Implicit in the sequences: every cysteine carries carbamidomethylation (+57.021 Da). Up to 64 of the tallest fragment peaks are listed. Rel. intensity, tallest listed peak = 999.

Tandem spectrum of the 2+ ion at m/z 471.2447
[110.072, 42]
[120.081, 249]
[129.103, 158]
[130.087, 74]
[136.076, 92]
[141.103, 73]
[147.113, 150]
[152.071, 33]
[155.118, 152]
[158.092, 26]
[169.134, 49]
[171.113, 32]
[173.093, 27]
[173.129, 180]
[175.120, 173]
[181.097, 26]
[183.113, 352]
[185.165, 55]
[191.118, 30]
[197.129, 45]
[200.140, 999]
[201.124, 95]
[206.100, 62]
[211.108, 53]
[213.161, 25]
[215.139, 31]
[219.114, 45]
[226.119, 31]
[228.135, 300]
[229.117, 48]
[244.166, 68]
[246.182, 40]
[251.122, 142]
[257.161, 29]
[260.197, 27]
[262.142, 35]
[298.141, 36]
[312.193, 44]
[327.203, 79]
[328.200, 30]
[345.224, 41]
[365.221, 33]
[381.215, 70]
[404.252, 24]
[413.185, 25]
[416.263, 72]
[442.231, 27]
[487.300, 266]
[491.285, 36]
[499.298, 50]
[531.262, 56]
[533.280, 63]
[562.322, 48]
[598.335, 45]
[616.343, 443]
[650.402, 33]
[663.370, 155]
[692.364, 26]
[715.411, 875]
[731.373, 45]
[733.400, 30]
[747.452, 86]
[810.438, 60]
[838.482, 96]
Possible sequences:
- MFTASSGIK, 90%
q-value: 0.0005 | Protein's organism: Homo sapiens | Stretches of unproven order: S6-G7
Fragment ions: 120.081 imm(F) | 129.103 y1-18 | 663.370 y7 | 147.113 y1 | 251.122 a2 | 130.087 y1-17 | 810.438 y8 | 562.322 y6 | 491.285 y5 | 260.197 y2 | 404.252 y4

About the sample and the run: Sample: Homo sapiens. Anti-Flag immunoprecipitation with Flag peptide elution, SDS-PAGE with Coomassie staining, in-gel trypsin digestion (GluC for the kinase assay), LC-MS/MS on an Orbitrap Elite. Sample details: strain: BT-549; material: cells; genotype: Flag-STING expression; treatment: anti-Flag immunoprecipitation. Digest: trypsin. MS2 spectra: HCD, acquired on LTQ Orbitrap Elite.